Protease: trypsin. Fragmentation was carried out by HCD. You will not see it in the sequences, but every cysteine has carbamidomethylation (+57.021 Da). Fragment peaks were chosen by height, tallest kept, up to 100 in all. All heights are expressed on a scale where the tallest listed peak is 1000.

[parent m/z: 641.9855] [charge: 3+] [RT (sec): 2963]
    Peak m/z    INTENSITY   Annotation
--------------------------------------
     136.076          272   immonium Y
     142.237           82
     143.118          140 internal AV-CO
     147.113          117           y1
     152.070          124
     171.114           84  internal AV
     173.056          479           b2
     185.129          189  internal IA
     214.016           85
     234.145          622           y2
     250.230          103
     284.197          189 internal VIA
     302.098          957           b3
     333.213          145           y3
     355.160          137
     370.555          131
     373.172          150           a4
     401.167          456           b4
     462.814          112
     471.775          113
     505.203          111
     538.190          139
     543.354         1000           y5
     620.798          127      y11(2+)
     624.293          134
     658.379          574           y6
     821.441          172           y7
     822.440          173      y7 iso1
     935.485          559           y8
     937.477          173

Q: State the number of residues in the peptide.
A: Residue count: 18.

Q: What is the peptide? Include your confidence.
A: GDEVIAVASM[Oxidation]NYDPIVSK
P(correct): 0.99

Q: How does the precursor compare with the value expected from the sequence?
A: +2.7 ppm, based on a calculated m/z of 641.9838.

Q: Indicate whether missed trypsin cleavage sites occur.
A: No site was missed.